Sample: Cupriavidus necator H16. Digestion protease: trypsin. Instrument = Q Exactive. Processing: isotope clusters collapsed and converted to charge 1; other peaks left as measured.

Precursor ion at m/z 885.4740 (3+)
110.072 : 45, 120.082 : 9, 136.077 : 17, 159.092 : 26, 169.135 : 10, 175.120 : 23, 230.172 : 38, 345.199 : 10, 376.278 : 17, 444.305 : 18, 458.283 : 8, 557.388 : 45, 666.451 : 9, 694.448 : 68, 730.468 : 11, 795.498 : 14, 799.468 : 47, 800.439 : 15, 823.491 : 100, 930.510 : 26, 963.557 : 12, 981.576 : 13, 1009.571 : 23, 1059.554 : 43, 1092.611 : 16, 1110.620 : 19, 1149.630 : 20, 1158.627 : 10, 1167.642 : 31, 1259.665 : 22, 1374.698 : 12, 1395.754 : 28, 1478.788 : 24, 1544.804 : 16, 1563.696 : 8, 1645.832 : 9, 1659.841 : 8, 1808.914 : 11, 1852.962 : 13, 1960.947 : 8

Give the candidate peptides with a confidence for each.
(tmt)-TLLHEWTGLDTVEMPVSEIVR - 99%

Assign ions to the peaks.
mz,ion
175.12,y1 +R
799.47,y7
930.51,y8 +M
1059.55,y9 +E
1158.63,y10 +V
1259.67,y11 +T
1374.70,y12 +D
1544.80,y14 +GL
444.31,b2 +(tmt)-TL
557.39,b3 +L
694.45,b4 +H
823.49,b5 +E
1009.57,b6 +W
1110.62,b7 +T
1167.64,b8 +G
1395.75,b10 +LD
1092.61,b7-H2O
1149.63,b8-H2O
1478.79,b11-H2O
666.45,a4
795.50,a5
981.58,a6
110.07,imm H
159.09,imm W
230.17,intact tag

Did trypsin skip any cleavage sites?
Count: 0.

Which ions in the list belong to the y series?
y1, y7, y8, y9, y10, y11, y12 and y14.

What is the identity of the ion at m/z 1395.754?
m/z 1395.754, ion b10, the first 10 residues (TLLHEWTGLD), charge 1+.

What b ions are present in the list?
b2, b3, b4, b5, b6, b7, b8 and b10.